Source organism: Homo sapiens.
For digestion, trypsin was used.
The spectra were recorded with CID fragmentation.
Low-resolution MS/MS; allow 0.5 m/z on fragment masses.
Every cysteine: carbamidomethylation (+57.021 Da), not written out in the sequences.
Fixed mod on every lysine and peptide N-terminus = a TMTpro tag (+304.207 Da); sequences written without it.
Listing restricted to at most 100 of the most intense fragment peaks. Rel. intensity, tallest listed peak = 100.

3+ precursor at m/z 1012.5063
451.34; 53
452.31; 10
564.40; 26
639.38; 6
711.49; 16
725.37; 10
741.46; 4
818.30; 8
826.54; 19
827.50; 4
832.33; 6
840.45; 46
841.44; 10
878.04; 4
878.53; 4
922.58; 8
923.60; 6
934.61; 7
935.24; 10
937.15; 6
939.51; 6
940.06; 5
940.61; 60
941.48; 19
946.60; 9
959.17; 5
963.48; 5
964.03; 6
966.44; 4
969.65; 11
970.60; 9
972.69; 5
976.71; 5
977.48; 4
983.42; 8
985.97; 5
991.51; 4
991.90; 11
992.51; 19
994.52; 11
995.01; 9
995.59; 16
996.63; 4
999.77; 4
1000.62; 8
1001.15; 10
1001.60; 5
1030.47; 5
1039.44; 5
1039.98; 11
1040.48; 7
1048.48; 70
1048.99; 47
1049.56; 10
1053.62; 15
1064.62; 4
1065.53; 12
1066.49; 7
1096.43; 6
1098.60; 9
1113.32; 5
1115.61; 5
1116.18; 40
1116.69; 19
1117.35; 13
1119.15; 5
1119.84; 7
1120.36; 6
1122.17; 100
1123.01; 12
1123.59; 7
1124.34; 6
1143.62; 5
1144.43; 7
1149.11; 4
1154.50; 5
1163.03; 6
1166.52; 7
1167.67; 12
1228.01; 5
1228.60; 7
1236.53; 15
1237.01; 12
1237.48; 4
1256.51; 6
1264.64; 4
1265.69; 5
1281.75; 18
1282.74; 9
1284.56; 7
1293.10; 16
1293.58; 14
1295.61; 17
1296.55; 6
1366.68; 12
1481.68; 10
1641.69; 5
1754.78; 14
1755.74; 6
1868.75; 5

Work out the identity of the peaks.
451.34 y1+; 564.40 y2+; 711.49 y3+; 725.37 b3+; 741.46 b10++; 826.54 y4+; 827.50 y4+ 13C; 840.45 b4+; 841.44 b4+ 13C; 878.04 b12++; 922.58 y5-H2O+; 935.24 b13++ or y13++; 940.61 y5+; 941.48 y5+ 13C; 983.42 b14-H2O++ or b14-NH3++; 985.97 y14++; 991.90 b14++; 1039.98 b15-H2O++ or b15-NH3++; 1048.48 b15++; 1053.62 y6+; 1065.53 b6+; 1066.49 b6+ 13C; 1098.60 y16++; 1163.03 b17++; 1166.52 b7+; 1167.67 y7+; 1236.53 b18++; 1281.75 y8+; 1282.74 y8+ 13C; 1293.58 b19++; 1295.61 b8+; 1296.55 b8+ 13C; 1366.68 b9+; 1481.68 b10+; 1641.69 b11+; 1754.78 b12+; 1755.74 b12+ 13C; 1868.75 b13+

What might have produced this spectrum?
FCLDPQTEADCINNINDFLK
Probability correct: 0.99

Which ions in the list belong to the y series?
y1, y2, y3, y4, y5, y6, y7, y8, y14 and y16.